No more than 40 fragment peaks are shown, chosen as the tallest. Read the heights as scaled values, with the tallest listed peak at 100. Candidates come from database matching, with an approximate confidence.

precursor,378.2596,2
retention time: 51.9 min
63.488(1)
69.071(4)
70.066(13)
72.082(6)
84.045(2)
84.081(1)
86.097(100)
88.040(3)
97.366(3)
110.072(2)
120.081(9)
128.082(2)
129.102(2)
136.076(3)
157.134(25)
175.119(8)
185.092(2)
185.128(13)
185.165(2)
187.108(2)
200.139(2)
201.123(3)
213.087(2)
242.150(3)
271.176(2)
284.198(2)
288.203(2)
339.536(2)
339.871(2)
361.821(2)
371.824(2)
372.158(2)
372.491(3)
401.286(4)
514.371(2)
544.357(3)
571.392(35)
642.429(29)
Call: IAGLILR, probability 0.95
Mods: none; Chemical formula: C35H66N10O8; Calculated mass: 754.5065 Da; Explained intensity: 74%; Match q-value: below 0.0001; Species: Paracoccus denitrificans; Precursor neutral mass: 754.505 Da; Residues the ladder does not order: none
Marked peaks:
* 86.097 = Imm-L/I
* 157.134 = a2
* 175.119 = y1
* 185.128 = b2
* 242.150 = b3
* 271.176 = y2-NH3
* 284.198 = int GLI
* 288.203 = y2
* 401.286 = y3
* 514.371 = y4
* 571.392 = y5
* 642.429 = y6

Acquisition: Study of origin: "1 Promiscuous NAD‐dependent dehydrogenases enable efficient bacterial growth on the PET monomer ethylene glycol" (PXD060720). Source organism: Paracoccus denitrificans SD1. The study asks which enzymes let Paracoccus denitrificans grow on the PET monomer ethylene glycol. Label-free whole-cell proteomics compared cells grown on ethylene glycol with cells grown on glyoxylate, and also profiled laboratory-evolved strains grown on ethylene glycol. Experimental condition: material: cells. Enzyme used for proteolysis: trypsin. Spectra from Orbitrap Exploris 480, fragmentation method HCD.